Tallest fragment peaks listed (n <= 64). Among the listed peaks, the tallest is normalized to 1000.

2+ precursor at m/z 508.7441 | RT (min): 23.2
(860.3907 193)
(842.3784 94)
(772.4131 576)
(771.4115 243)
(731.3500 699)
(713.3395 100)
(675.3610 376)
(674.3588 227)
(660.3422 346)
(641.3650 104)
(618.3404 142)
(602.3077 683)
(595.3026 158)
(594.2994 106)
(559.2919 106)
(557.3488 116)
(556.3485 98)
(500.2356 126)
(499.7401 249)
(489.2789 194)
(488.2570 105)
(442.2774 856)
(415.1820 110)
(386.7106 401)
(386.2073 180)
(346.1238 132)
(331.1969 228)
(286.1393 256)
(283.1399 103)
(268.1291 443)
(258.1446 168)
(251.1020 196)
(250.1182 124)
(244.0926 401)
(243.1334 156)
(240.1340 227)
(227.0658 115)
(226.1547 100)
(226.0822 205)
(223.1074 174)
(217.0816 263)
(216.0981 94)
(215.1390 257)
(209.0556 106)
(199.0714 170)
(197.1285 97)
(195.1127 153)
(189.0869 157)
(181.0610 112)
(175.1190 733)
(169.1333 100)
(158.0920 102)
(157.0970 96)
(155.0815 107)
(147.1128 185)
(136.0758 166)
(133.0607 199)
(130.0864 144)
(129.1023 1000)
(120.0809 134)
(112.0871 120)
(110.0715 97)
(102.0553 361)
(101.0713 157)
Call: [Formyl]-KEEC[Carbamidomethyl]PAVR
Est. probability: 80%
Runners-up: K[Formyl]EEC[Carbamidomethyl]PAVR, probability 10%
Same sequence; the site is what is uncertain.
Protein: Protein disulfide-isomerase (P4HB, P07237)
Measured neutral mass: 1015.474 Da
Fragment ions for the leading candidate:
(860.3907 193) (y7)
(842.3784 94) (b7)
(772.4131 576) (unassigned)
(771.4115 243) (unassigned)
(731.3500 699) (y6)
(713.3395 100) (y6-18)
(675.3610 376) (unassigned)
(674.3588 227) (unassigned)
(660.3422 346) (unassigned)
(641.3650 104) (unassigned)
(618.3404 142) (unassigned)
(602.3077 683) (y5)
(595.3026 158) (unassigned)
(594.2994 106) (unassigned)
(559.2919 106) (unassigned)
(557.3488 116) (unassigned)
(556.3485 98) (unassigned)
(500.2356 126) (precursor-17(2+))
(499.7401 249) (precursor-18(2+))
(489.2789 194) (unassigned)
(488.2570 105) (unassigned)
(442.2774 856) (y4)
(415.1820 110) (b3)
(386.7106 401) (unassigned)
(386.2073 180) (unassigned)
(346.1238 132) (unassigned)
(331.1969 228) (unassigned)
(286.1393 256) (b2)
(283.1399 103) (unassigned)
(268.1291 443) (b2-18)
(258.1446 168) (a2)
(251.1020 196) (unassigned)
(250.1182 124) (unassigned)
(244.0926 401) (unassigned)
(243.1334 156) (unassigned)
(240.1340 227) (unassigned)
(227.0658 115) (unassigned)
(226.1547 100) (unassigned)
(226.0822 205) (unassigned)
(223.1074 174) (unassigned)
(217.0816 263) (unassigned)
(216.0981 94) (unassigned)
(215.1390 257) (unassigned)
(209.0556 106) (unassigned)
(199.0714 170) (unassigned)
(197.1285 97) (unassigned)
(195.1127 153) (unassigned)
(189.0869 157) (unassigned)
(181.0610 112) (unassigned)
(175.1190 733) (y1)
(169.1333 100) (unassigned)
(158.0920 102) (y1-17)
(157.0970 96) (b1)
(155.0815 107) (unassigned)
(147.1128 185) (unassigned)
(136.0758 166) (unassigned)
(133.0607 199) (unassigned)
(130.0864 144) (unassigned)
(129.1023 1000) (a1)
(120.0809 134) (unassigned)
(112.0871 120) (immonium R-17)
(110.0715 97) (unassigned)
(102.0553 361) (immonium E)
(101.0713 157) (unassigned)

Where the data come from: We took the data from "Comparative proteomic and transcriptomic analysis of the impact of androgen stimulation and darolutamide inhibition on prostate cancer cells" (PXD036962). The sample was sourced from Homo sapiens. Experimental condition: strain: VCaP; material: prostate cancer cell line. Peptides were generated by digestion with trypsin. Mass spectrometer Q Exactive Plus, fragmentation HCD.